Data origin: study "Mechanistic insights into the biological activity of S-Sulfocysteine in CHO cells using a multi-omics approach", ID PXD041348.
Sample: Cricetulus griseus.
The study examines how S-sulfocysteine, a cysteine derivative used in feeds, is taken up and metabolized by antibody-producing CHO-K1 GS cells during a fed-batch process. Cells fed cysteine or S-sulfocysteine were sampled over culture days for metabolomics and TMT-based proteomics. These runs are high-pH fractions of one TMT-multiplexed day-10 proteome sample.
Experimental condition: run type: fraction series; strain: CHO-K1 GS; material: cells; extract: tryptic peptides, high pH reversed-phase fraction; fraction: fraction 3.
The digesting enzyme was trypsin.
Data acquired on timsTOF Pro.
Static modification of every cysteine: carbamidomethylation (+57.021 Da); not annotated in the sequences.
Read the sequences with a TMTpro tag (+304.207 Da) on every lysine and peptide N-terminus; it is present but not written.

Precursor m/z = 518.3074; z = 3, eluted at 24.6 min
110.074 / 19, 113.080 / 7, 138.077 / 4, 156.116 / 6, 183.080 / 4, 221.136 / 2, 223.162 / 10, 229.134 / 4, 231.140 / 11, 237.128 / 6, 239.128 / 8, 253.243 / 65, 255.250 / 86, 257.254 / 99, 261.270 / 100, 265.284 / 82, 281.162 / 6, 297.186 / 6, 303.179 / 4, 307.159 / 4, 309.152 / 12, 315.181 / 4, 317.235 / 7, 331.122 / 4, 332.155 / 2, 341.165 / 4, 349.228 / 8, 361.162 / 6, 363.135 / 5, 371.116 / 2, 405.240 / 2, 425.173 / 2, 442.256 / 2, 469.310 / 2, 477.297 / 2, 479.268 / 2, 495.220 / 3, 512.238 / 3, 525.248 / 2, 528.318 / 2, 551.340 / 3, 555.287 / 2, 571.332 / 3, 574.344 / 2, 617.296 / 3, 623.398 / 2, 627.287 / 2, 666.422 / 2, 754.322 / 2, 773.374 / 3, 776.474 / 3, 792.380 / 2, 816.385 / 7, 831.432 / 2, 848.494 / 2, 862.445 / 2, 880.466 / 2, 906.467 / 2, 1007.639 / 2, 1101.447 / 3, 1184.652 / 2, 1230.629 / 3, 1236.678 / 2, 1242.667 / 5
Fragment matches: 303.179 is y(2) | 617.296 is y(5) | 309.152 is y(5)²⁺ | 816.385 is y(7) | 1007.639 is b(4)
Peptide call: KAQANEQR
Reliability: 0.90
Could also be: none close
PTMs: only the fixed ones; Chemical formula: C53[13C]14H115N17[15N]4O20; Mass error: +1.6 ppm; Bonds covered: 4 of 7; Residues the ladder does not order: A2-Q3, N5-E6, Q7-R8